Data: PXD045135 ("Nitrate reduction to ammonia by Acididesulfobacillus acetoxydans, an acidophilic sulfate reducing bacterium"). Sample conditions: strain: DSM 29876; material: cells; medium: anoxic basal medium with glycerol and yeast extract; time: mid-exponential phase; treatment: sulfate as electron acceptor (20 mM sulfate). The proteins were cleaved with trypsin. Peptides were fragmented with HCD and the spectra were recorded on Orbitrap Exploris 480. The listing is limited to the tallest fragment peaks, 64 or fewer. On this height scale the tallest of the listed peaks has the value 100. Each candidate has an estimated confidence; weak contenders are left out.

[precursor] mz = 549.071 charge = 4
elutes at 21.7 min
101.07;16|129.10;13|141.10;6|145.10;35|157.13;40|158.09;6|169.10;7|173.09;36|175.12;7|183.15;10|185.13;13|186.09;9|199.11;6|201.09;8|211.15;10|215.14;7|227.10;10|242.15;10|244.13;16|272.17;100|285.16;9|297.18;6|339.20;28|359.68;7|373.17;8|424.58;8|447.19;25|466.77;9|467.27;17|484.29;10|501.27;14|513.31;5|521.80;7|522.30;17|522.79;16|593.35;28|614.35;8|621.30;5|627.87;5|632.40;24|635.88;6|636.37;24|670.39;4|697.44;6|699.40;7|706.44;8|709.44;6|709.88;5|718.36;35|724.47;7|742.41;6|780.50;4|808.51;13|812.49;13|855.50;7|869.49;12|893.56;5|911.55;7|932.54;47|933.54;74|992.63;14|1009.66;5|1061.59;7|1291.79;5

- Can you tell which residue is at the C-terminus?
  The residue is arginine (R).

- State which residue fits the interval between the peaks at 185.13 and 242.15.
  The difference is 57.02, which corresponds to glycine (G), residue mass 57.02.

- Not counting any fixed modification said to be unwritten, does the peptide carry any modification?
  No, nothing to report.

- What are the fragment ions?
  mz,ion
175.12,y1
272.17,y2
621.30,y5
718.36,y6
359.68,y6^2
670.39,y19^3
185.13,b2
242.15,b3
697.44,b7
893.56,b9
992.63,b10
158.09,y1-17
157.13,a2
339.20,internal GIPA
447.19,internal PAYD
101.07,imm(Q)

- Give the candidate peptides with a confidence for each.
  ALGVTRVPVVKGQGIPAYDPR
Probability correct: 0.99
Alternatives: none in contention
Likely also present: TAAEPLQPELPAHLR, charge 3, m/z 548.31; its peaks: b2 173.09, b3 244.13, b4 373.17, y5 593.35, y6 706.44, y8 932.54